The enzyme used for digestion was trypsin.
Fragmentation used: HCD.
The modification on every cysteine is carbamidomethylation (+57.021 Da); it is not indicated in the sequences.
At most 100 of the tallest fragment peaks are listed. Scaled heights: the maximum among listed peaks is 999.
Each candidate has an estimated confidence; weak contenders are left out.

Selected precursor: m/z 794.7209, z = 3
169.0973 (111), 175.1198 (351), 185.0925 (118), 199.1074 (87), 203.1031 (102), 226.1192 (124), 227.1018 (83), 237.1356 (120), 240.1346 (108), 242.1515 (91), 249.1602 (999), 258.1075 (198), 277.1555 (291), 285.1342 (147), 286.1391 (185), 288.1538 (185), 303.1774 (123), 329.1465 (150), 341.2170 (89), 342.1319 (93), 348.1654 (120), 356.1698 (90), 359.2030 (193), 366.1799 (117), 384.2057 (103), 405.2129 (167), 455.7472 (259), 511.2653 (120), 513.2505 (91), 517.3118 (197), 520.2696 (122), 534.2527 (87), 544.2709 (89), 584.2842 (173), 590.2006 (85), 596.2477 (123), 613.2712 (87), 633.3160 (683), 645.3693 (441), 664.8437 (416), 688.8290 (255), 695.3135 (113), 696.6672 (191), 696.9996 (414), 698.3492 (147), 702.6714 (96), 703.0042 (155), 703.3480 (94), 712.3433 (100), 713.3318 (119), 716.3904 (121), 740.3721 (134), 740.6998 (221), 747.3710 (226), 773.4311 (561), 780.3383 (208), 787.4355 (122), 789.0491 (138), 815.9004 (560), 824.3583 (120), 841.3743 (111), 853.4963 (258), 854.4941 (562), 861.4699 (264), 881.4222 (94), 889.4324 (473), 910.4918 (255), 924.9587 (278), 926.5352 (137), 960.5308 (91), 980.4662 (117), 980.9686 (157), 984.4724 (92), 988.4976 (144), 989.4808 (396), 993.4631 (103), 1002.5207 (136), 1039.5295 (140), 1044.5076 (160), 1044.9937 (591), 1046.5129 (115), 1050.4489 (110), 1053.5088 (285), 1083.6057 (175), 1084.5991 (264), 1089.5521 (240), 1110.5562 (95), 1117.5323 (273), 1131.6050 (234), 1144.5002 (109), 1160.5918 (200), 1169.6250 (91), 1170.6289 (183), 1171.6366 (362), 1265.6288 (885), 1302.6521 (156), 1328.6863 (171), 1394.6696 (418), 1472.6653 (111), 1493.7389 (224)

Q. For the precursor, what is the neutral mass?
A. Evaluating 3 × (m/z − 1.00728) gives 2381.141 Da.

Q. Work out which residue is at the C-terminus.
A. Arginine, i.e. R.

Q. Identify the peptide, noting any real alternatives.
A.
* YLQEAFHVEPEEHQQTLQR: 0.99

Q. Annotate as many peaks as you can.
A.
y1	175.1198
int EP-CO	199.1074
int EP	227.1018
int HV	237.1356
int LQ	242.1515
a2	249.1602
int QE	258.1075
b2	277.1555
int FH	285.1342
y2	303.1774
int QEA	329.1465
int HVE-H2O	348.1654
int AFH	356.1698
int HVE	366.1799
int FHV	384.2057
b3	405.2129
y7^2	455.7472
y8-H2O^2	511.2653
int FHVE	513.2505
y4	517.3118
y8^2	520.2696
b4	534.2527
y10^2	633.3160
y5	645.3693
y11-H2O^2	688.8290
y17^3	702.6714
y17^3 iso1	703.0042
y18^3	740.3721
y18^3 iso1	740.6998
y12^2	747.3710
y6	773.4311
parent-NH3^3	789.0491
y13^2	815.9004
b7	889.4324
y7	910.4918
y15^2	924.9587
y16-H2O^2	980.4662
y16-NH3^2	980.9686
b8	988.4976
y16^2	989.4808
y8	1039.5295
y17-H2O^2	1044.5076
y17-NH3^2	1044.9937
y17^2	1053.5088
b9	1117.5323
y10	1265.6288
y11	1394.6696
b12	1472.6653
y12	1493.7389
Probable co-eluting peptide: MEPAASSQAAVEELR, charge 2, m/z 794.88; its peaks: y7 787.4355, y9 1002.5207, y10 1089.5521, y11 1160.5918, y13 1328.6863